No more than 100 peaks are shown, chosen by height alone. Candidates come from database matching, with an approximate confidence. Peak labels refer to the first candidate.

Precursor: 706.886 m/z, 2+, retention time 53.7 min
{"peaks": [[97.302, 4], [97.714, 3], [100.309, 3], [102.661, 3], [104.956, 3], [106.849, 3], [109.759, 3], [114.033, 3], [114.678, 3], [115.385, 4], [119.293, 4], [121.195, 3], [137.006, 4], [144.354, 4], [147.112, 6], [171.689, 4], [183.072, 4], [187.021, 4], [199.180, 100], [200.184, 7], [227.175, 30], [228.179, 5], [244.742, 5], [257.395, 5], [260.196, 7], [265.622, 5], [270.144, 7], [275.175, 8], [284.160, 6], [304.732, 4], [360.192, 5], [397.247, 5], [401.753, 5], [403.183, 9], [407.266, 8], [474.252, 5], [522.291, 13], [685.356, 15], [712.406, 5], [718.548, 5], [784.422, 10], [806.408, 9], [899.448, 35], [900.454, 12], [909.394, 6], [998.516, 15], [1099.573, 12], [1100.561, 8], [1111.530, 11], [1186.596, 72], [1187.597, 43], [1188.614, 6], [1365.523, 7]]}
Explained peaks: 147.112 y1, 260.196 y2, 407.266 y3, 522.291 y4, 685.356 y5, 784.422 y6, 899.448 y7, 998.516 y8, 1099.573 y9, 1186.596 y10, 227.175 b2, 397.247 b4-H2O, 199.180 a2, 403.183 internal-STVD, 200.184 a2 M+1, 228.179 b2 M+1, 900.454 y7 M+1, 1187.597 y10 M+1
Possible sequences: {"LISTVDVYDFLK": "99%"}
Molecular formula: C67H105N13O20
Calculated mass: 1411.7599 Da
Bonds covered: 10 of 11
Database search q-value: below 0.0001

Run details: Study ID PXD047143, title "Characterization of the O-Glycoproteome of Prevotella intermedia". The sample comes from Prevotella intermedia ATCC 25611 = DSM 20706. Conditions of this sample: strain: ATCC 25611. The sample was digested using trypsin. Instrument for these spectra: Orbitrap Fusion Lumos.